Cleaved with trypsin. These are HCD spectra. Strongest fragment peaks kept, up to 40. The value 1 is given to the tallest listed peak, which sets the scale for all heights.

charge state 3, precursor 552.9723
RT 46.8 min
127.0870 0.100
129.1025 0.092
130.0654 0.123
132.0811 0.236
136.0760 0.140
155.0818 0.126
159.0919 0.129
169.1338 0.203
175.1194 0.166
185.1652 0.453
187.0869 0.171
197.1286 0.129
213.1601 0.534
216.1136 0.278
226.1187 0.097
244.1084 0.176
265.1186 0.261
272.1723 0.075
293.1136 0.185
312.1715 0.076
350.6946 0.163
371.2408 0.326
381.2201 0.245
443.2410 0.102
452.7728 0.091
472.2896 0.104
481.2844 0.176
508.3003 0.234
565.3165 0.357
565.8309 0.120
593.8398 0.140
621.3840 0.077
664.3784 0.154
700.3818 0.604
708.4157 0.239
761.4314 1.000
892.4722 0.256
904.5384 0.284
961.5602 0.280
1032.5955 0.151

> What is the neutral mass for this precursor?
1655.895 Da, from (m/z − 1.00728) × 3.

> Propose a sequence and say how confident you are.
- GWGGLGPAGPVSIHPVR - 0.99

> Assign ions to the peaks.
175.1194 y1 | 371.2408 y3 | 508.3003 y4 | 621.3840 y5 | 708.4157 y6 | 904.5384 y8 | 452.7728 y8++ | 961.5602 y9 | 481.2844 y9++ | 1032.5955 y10 | 593.8398 y12++ | 244.1084 b2 | 216.1136 a2 | 226.1187 int. GPA | 159.0919 W immonium